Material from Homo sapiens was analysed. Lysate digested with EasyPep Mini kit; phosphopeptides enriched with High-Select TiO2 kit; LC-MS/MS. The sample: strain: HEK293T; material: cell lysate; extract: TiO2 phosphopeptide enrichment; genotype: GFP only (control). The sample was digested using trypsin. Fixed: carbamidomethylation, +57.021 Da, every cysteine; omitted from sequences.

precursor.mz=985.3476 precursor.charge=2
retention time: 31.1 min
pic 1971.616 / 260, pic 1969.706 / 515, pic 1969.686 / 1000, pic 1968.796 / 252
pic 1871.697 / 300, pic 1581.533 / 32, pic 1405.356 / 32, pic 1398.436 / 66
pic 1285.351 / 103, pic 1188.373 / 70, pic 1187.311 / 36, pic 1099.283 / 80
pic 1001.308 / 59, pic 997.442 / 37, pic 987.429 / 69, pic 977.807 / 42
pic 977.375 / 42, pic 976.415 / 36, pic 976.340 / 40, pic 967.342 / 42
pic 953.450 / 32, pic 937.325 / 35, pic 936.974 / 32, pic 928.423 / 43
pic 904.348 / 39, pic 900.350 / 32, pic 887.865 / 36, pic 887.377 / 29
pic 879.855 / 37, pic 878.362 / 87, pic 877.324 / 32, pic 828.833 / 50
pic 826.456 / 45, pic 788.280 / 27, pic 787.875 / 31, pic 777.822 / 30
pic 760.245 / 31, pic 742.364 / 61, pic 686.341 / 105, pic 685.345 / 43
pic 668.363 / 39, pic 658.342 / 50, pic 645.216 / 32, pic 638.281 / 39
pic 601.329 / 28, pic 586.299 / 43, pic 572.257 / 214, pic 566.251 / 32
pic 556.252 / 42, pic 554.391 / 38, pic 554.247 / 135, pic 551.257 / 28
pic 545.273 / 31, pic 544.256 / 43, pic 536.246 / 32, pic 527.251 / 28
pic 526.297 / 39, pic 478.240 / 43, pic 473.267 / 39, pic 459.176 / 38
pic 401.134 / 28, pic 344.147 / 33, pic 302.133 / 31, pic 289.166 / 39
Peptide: EVDDILGEGS[+79.9663]DDSDS[+79.9663]EK - tentative; EVDDILGEGS[+79.9663]DDS[+79.9663]DSEK - tentative
Positional isomers that this scan does not fully resolve.
Protein: RNA polymerase II subunit A C-terminal domain phosphatase (CTDP1, Q9Y5B0); Species: Homo sapiens
Assignments, assuming the first: y5 at 645.216, y6 at 760.245, y9 at 1099.283, y11 at 1285.351, y12 at 1398.436, b3 at 344.147, b4 at 459.176, b5 at 572.257, b6 at 685.345, b7 at 742.364, b9 at 928.423, y9-H3PO4 at 1001.308, b5-H2O at 554.247, b10-H3PO4 at 997.442, p-H2O^2+ at 976.340, p at 1969.686